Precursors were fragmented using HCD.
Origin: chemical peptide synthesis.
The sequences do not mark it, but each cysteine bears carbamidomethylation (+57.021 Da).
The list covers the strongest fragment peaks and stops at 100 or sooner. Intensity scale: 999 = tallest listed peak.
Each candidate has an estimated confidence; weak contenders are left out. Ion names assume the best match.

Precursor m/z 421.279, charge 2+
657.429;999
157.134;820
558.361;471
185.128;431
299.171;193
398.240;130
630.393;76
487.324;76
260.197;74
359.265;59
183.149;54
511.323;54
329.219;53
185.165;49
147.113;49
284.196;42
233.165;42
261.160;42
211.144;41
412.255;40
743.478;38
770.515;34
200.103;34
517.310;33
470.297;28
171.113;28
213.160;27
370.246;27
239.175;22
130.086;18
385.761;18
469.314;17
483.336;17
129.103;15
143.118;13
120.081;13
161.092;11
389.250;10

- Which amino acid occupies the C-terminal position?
  It is lysine (K).

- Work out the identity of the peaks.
  129.103 -> y1-H2O; 130.086 -> y1-NH3; 143.118 -> internal VA-CO; 147.113 -> y1; 157.134 -> a2; 171.113 -> internal VA; 185.128 -> b2; 185.165 -> internal LV-CO; 200.103 -> internal AQ; 213.160 -> internal LV; 260.197 -> y2; 284.196 -> b3; 299.171 -> internal VAQ; 329.219 -> y6^2; 359.265 -> y3; 385.761 -> y7^2; 398.240 -> internal VAQV; 412.255 -> internal LVAQ; 469.314 -> y4-H2O; 470.297 -> y4-NH3; 487.324 -> y4; 558.361 -> y5; 657.429 -> y6; 770.515 -> y7

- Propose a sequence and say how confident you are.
  ALVAQVIK, 99%